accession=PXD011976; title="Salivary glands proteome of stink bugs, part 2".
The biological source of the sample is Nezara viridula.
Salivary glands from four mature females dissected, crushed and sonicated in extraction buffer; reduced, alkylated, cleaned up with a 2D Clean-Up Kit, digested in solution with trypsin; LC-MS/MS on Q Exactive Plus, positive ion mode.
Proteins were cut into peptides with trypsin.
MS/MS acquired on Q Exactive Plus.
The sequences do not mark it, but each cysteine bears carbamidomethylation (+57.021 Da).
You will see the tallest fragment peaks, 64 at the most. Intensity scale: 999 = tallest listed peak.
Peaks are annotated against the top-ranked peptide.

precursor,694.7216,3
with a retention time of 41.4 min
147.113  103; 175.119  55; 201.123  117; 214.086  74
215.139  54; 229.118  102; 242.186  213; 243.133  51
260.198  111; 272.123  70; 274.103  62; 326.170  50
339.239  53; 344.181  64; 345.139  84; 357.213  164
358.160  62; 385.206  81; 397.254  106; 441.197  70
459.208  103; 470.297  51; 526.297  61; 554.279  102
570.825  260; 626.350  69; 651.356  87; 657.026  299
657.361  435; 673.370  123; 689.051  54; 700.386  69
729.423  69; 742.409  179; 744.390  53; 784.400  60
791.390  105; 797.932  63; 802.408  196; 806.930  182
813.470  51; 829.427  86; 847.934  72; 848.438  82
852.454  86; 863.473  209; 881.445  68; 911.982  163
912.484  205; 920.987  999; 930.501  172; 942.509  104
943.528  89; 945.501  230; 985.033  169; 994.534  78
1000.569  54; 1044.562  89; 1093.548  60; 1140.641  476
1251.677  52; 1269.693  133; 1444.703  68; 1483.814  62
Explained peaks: y1 at 147.11; int(DL-CO) at 201.12; int(TL) at 215.14; int(DL) at 229.12; b2 at 242.19; int(LE) at 243.13; y2 at 260.20; int(LET-H2O) at 326.17; int(PLK) at 339.24; int(LET) at 344.18; b3 at 357.21; int(DLE) at 358.16; y3 at 397.25; int(DLET) at 459.21; b4 at 470.30; y4 at 526.30; y9++ at 570.83; y16+++ at 657.03; y16+++ M+1 at 657.36; y5 at 673.37; parent-NH3+++ at 689.05; b6 at 700.39; y12++ at 742.41; int(PLKEFE) at 744.39; y6-H2O at 784.40; y13-H2O++ at 797.93; y6 at 802.41; y13++ at 806.93; b7 at 813.47; y14++ at 863.47; b15++ at 911.98; y7-H2O at 912.48; y15++ at 920.99; y7 at 930.50; b8 at 942.51; y16++ at 985.03; y9 at 1140.64; y10-H2O at 1251.68; y10 at 1269.69; y12 at 1483.81
First choice: IKDLETLEPLKEFEHLK
How sure: confident
Elemental formula: C96H156N22O29 | Monoisotopic mass: 2081.1409 Da | Protein match: Acidic leucine-rich nuclear phosphoprotein 32 family member A (NEZAVI_LOCUS15345, A0A9P0HT45) | Protein's organism: Nezara viridula | Order not fixed by the main ion series: P9-L10